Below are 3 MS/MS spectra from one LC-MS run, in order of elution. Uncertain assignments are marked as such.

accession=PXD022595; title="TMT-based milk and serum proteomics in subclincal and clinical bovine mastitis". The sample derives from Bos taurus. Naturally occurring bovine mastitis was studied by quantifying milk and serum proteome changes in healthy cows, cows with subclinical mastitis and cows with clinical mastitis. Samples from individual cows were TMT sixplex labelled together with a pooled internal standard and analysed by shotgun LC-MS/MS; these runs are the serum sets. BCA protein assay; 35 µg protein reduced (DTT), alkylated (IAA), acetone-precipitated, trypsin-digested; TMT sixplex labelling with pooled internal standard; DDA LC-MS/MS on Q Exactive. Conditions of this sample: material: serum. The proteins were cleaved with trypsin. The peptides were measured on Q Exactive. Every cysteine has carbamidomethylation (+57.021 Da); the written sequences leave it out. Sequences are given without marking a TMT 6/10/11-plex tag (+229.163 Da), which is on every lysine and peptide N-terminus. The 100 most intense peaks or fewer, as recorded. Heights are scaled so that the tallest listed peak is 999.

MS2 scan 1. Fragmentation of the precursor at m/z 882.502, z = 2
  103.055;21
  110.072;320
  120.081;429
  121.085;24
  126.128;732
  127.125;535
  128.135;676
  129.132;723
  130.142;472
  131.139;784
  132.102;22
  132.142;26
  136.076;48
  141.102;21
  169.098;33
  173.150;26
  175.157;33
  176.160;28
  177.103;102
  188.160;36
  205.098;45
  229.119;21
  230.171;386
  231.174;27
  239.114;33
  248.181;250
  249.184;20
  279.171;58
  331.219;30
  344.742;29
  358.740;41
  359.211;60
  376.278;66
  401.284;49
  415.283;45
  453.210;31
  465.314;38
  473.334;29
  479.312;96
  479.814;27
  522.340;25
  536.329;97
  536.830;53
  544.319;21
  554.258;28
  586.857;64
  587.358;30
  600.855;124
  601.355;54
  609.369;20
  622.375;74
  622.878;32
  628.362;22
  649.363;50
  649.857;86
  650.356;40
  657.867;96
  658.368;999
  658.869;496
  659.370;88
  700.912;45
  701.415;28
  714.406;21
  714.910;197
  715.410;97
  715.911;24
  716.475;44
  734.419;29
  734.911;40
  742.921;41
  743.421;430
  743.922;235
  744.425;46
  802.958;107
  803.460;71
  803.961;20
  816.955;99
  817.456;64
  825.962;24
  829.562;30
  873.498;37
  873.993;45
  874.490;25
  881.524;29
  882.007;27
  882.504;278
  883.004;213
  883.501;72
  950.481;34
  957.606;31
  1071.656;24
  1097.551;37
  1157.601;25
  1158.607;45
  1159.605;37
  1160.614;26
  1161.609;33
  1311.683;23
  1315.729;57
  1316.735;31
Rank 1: EKLQNEDLGFL
Match probability: 99%
Lower-ranked matches: nothing close
Theoretical neutral mass: 1762.9871 Da | Bonds covered: 9 of 10 | Precursor neutral mass: 1762.989 Da | Residues whose order the peaks leave open: Q4-N5
Peak assignments:
- b7(2+), 658.368
- reporter ion, 131.139
- reporter ion, 126.128
- reporter ion, 129.132
- reporter ion, 128.135
- reporter ion, 127.125
- b7(2+) iso1, 658.869
- reporter ion, 130.142
- b9(2+), 743.421
- imm. F, 120.081
- tag ion, 230.171
- prec(2+), 882.504
- b9(2+) iso1, 743.922
- prec(2+) iso1, 883.004
- b8(2+), 714.910
- b6(2+), 600.855
- internal GF-28, 177.103
- b10(2+), 816.955
- b8(2+) iso1, 715.410
- b5(2+), 536.329
- b7(2+) iso2, 659.370
- b7-17(2+), 649.857
- prec(2+) iso2, 883.501
- b10(2+) iso1, 817.456
- b1, 359.211
- y2, 279.171
- b7, 1315.729
- b6(2+) iso1, 601.355
- b5(2+) iso1, 536.830
- b7-18(2+), 649.363
- b9(2+) iso2, 744.425
- prec-17(2+), 873.993
- internal GF, 205.098
- b2, 716.475
- b7-17(2+) iso1, 650.356
- b9-17(2+), 734.911
- prec-18(2+), 873.498
- b7 iso1, 1316.735
- b3, 829.562
- a1, 331.219
- b9-18(2+), 734.419
- tag ion iso1, 231.174
- reporter ion iso1, 132.142
- prec-17(2+) iso1, 874.490
- b8(2+) iso2, 715.911
- imm. F iso1, 121.085
- b5, 1071.656
- y1, 132.102
- internal DL, 229.119

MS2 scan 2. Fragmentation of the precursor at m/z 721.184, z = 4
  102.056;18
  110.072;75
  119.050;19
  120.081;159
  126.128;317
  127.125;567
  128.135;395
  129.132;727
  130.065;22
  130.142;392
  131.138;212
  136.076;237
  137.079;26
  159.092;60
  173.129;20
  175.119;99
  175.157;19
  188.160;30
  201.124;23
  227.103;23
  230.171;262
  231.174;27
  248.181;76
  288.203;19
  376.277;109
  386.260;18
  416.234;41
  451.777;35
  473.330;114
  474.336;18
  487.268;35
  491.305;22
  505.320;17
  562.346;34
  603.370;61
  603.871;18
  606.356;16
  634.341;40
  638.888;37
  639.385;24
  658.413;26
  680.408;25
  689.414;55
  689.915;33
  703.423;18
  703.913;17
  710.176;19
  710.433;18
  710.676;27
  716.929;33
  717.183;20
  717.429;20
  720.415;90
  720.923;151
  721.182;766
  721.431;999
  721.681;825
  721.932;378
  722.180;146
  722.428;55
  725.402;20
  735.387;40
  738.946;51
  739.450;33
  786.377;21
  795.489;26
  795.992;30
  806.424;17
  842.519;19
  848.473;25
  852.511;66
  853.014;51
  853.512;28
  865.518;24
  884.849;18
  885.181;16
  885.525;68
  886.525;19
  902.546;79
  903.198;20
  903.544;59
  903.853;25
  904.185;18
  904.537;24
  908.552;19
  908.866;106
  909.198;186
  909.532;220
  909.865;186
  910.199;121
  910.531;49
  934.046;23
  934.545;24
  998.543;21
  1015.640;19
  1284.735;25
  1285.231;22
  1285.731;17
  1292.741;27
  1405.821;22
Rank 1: GEAFTLKATVLNYLPKCIR
Match probability: 99%
Lower-ranked matches: nothing close
Theoretical neutral mass: 2880.6868 Da | Bonds covered: 15 of 18 | Precursor neutral mass: 2880.707 Da | Residues whose order the peaks leave open: G1-E2, P15-C17
Peak assignments:
- prec(4+) iso1, 721.431
- prec(4+) iso2, 721.681
- prec(4+), 721.182
- reporter ion, 129.132
- reporter ion, 127.125
- reporter ion, 128.135
- reporter ion, 130.142
- prec(4+) iso3, 721.932
- reporter ion, 126.128
- tag ion, 230.171
- imm. Y, 136.076
- reporter ion, 131.138
- imm. F, 120.081
- y1, 175.119
- y5, 902.546
- y5-17, 885.525
- b12(2+), 852.511
- b7(2+), 603.370
- y5 iso1, 903.544
- b9(2+), 689.414
- b10(2+), 738.946
- b12(2+) iso1, 853.014
- b2, 416.234
- b4, 634.341
- b5, 735.387
- b8(2+), 638.888
- y5(2+), 451.777
- b3, 487.268
- prec-17(4+), 716.929
- b10(2+) iso1, 739.450
- b9(2+) iso1, 689.915
- b11(2+) iso1, 795.992
- b12(2+) iso2, 853.512
- tag ion iso1, 231.174
- y8, 1292.741
- imm. Y iso1, 137.079
- b11(2+), 795.489
- b6, 848.473
- b9-18(2+), 680.408
- b13(2+) iso1, 934.545
- b8(2+) iso1, 639.385
- b17(3+), 865.518
- b13(2+), 934.046
- internal TV, 201.124
- y9, 1405.821
- prec-17(4+) iso1, 717.183
- prec-17(4+) iso2, 717.429
- internal TV-28, 173.129
- b18(3+), 903.198
- y2, 288.203
- y5-17 iso1, 886.525
- y6, 1015.640
- b7(2+) iso1, 603.871
- y9(2+), 703.423
- imm. E, 102.056

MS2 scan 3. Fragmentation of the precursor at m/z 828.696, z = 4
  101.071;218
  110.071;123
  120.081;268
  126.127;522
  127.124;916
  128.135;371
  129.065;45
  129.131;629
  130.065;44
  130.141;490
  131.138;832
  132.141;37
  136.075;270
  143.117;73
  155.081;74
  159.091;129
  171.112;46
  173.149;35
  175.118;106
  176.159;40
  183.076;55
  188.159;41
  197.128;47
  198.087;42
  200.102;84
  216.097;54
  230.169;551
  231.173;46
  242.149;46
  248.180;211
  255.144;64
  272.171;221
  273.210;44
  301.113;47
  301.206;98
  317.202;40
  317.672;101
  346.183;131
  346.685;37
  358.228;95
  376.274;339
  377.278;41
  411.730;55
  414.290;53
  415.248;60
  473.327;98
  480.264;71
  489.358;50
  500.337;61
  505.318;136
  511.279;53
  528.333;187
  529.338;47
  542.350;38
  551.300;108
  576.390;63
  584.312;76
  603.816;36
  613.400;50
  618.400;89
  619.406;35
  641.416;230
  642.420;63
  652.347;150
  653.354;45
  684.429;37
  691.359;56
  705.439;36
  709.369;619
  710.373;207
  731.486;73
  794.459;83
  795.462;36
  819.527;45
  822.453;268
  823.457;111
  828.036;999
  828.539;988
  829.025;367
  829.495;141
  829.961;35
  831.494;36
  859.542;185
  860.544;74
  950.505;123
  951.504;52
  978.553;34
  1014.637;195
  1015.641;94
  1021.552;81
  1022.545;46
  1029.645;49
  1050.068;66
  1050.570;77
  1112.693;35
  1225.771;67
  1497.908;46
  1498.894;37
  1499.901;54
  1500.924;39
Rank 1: SYATGIQAQGGTNINDAMLM[Oxidation]AVQLLEK
Match probability: 60%
Lower-ranked matches: SYATGIQAQGGTNINDAM[Oxidation]LMAVQLLEK 40%
The site of the modification is ambiguous.
Precursor neutral mass: 3310.755 Da
Peak assignments (best match):
- reporter ion, 127.124
- reporter ion, 131.138
- reporter ion, 129.131
- b5, 709.369
- tag ion, 230.169
- reporter ion, 126.127
- reporter ion, 130.141
- reporter ion, 128.135
- y1, 376.274
- imm. Y, 136.075
- b6, 822.453
- imm. Q, 101.071
- b5 iso1, 710.373
- y5, 859.542
- b4, 652.347
- y2, 505.318
- b7, 950.505
- b6 iso1, 823.457
- b3, 551.300
- y3, 618.400
- a6, 794.459
- b8, 1021.552
- y5 iso1, 860.544
- y4, 731.486
- b2, 480.264
- y9-64, 1225.771
- b5-18, 691.359
- internal GGT, 216.097
- b7 iso1, 951.504
- y7, 1029.645
- internal NDA, 301.113
- tag ion iso1, 231.173
- b4 iso1, 653.354
- internal GGT-18, 198.087
- y1 iso1, 377.278
- b1, 317.202
- reporter ion iso1, 132.141
- a6 iso1, 795.462
- y3 iso1, 619.406
Looks chimeric with: QGLLPVLESLK, 2+, precursor 828.03. Ions: b2 415.248, y2 489.358, b3 528.333, y3 576.390, b4 641.416, y7 1014.637